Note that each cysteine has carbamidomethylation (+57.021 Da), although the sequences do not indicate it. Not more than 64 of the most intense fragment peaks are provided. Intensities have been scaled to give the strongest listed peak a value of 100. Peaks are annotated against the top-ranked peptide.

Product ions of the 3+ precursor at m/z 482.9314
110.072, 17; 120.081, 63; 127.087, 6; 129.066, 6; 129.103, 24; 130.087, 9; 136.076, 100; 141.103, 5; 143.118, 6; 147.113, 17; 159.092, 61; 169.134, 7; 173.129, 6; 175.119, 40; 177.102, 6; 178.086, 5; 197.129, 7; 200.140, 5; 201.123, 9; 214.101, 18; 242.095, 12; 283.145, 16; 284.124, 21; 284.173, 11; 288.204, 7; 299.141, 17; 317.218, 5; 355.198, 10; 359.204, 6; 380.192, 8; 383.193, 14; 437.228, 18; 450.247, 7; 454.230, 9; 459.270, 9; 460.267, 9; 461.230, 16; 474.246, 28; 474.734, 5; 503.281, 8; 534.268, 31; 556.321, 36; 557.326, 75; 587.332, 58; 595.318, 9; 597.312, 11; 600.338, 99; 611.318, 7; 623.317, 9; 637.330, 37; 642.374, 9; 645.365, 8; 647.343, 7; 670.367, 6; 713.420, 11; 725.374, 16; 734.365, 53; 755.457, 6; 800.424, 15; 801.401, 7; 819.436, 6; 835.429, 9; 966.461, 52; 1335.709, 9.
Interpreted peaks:
- 129.103: y1-H2O
- 130.087: y1-NH3
- 136.076: imm(Y)
- 147.113: y1
- 200.140: y2-H2O
- 201.123: y2-NH3
- 284.124: int PAD
- 317.218: y3
- 383.193: int PADV
- 454.230: int PADVA
- 474.246: b4
- 503.281: y5
- 587.332: b5
- 597.312: y11++
- 600.338: y6
- 637.330: y12-NH3++
- 670.367: b6-CH4SO
- 713.420: y7
- 734.365: b6
Peptide call: RPGYLM[+15.9949]LPADVAK (confidence 99%)
Chemical formula: C65H107N17O18S | Theoretical neutral mass: 1445.7701 Da | Precursor mass error: +1.6 ppm | Intensity explained: 42% | Cleavages seen: 8 of 12 | Precursor neutral mass: 1445.772 Da | Order not fixed by the main ion series: R1-P2, G3-Y4, A9-D10, V11-A12

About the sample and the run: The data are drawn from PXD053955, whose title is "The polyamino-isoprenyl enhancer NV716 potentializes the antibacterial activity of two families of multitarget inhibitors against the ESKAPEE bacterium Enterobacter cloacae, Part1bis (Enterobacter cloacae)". Taxonomy: Enterobacter cloacae. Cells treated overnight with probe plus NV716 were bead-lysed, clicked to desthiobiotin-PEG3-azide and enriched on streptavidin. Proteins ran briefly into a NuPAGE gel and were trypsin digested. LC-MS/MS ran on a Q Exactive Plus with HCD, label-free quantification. Proteolysis was carried out with trypsin. Measurements were performed with Q Exactive Plus as the instrument. Peaks come from MaxQuant's processed lists, in which most multiply charged fragments are given as 1+.